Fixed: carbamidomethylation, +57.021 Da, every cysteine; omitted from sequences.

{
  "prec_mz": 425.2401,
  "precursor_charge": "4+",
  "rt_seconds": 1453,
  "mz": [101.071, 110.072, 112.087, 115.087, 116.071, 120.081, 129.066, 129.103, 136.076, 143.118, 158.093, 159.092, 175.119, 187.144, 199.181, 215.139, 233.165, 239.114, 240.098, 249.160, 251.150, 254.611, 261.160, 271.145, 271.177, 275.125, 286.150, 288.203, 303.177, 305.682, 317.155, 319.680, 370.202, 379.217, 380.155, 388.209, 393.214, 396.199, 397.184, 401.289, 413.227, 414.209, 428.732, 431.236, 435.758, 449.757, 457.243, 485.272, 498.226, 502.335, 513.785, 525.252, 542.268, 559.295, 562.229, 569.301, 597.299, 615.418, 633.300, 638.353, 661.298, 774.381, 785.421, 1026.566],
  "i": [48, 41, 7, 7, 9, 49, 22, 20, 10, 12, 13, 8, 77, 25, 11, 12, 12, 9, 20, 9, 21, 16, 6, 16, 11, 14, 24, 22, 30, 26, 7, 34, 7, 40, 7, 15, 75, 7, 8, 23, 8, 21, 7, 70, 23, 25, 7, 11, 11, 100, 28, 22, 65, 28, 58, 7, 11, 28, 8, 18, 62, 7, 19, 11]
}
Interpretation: LHHHLFLAGLQQQR [firm]
Modified residues: none; Monoisotopic mass: 1696.9274 Da; Bonds covered: 11 of 13; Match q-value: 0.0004; Protein: Histone deacetylase 7 (HDAC7, Q8WUI4); Precursor neutral mass: 1696.931 Da; Order taken from the database: L1-H2, H4-L5
Ions assigned: 175.12 -> y1, 303.18 -> y2, 431.24 -> y3, 559.30 -> y4, 251.15 -> b2, 388.21 -> b3, 638.35 -> b5, 319.68 -> b5 2+, 785.42 -> b6, 393.21 -> b6 2+, 449.76 -> b7 2+, 485.27 -> b8 2+, 1026.57 -> b9, 513.79 -> b9 2+, 158.09 -> y1-NH3, 286.15 -> y2-NH3, 413.23 -> y3-H2O, 414.21 -> y3-NH3, 542.27 -> y4-NH3, 370.20 -> b3-H2O, 129.07 -> internal-AG, 233.17 -> internal-LF-CO, 261.16 -> internal-LF, 275.13 -> internal-HH, 101.07 -> immonium Q, 110.07 -> immonium H, 112.09 -> immonium R-NH3, 120.08 -> immonium F

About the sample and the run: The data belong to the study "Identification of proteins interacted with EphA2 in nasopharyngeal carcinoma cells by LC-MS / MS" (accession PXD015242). Origin (species): Homo sapiens. The protein sample was treated with trypsin for digestion. The fragmentation method was HCD, and the measurements were made on Q Exactive.